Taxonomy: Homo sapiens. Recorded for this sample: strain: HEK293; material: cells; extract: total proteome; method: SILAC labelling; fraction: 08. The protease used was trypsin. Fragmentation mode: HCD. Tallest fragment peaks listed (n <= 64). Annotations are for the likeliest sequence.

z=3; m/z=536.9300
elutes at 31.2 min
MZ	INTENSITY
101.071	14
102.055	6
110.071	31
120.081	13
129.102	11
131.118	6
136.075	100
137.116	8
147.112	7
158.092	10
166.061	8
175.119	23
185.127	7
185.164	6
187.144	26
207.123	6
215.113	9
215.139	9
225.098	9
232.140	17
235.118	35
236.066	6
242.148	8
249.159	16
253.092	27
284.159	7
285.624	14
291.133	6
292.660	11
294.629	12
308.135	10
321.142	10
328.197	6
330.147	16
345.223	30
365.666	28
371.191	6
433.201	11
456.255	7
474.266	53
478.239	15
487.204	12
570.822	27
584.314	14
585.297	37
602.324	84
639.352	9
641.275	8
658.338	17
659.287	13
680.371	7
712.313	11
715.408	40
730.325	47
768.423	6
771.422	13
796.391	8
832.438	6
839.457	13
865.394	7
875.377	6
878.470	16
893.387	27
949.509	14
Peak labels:
ion	m/z
y1 +R	175.12
y2 +G	232.14
y3 +L	345.22
y4 +E	474.27
y5 +Q	602.32
y6 +L	715.41
y7 +Y	878.47
y8 +A	949.51
b2 +DH	253.09
b4 +PH	487.20
b5^2 +T	294.63
b6 +A	659.29
b6^2	330.15
b7 +A	730.33
b7^2	365.67
b8 +Y	893.39
y1-17	158.09
y2-17	215.11
y3-17	328.20
y4-18	456.26
y5-18	584.31
y5-17	585.30
y5-18^2	292.66
b5-18^2	285.62
b6-18	641.28
b6-18^2	321.14
b7-18	712.31
b8-18	875.38
a2	225.10
a8	865.39
HP-28 internal	207.12
HP internal	235.12
LQ internal	242.15
LQE internal	371.19
PHTAA internal	478.24
imm(Q)	101.07
imm(E)	102.06
imm(H)	110.07
imm(Y)	136.08
Sequence: DHPHTAAYLQELGR isolated at M+1
Confidence in the match: probable
Competing matches: none found
Theoretical neutral mass: 1606.7852 Da; Matched intensity: 76%; Protein: Putative peptidyl-tRNA hydrolase PTRHD1 (PTRHD1, Q6GMV3); Protein's organism: Homo sapiens; Residues whose order the peaks leave open: D1-H2, P3-H4